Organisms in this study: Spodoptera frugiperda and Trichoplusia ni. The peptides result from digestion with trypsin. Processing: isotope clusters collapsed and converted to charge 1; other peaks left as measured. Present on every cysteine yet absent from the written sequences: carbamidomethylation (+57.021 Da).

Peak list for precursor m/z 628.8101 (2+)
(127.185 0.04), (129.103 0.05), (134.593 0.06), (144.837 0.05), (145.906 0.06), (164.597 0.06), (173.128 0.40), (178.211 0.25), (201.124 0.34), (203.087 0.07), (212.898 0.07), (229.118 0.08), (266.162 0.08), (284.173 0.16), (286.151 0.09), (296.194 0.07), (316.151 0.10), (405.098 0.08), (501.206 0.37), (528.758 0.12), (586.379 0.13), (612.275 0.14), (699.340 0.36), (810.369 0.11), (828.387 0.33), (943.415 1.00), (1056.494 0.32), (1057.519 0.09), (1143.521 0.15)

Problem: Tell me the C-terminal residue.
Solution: Residue: lysine (K).

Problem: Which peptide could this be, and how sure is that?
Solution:
- LSLDESDNVHK 99%

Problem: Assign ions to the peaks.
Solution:
129.103	y1-H2O
173.128	a2
201.124	b2
229.118	int(LD)
266.162	y2-H2O
284.173	y2
296.194	b3-H2O
316.151	int(SLD)
528.758	y9^2+
699.340	y6
810.369	y7-H2O
828.387	y7
943.415	y8
1056.494	y9
1143.521	y10

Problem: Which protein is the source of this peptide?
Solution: Protein TANC2 isoform X1 (LOC113505309, A0A7E5WT23, Trichoplusia ni), residues 734 to 744.

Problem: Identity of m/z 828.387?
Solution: You are looking at y7 at m/z 828.387, which corresponds to the last 7 residues (ESDNVHK), charge 1+.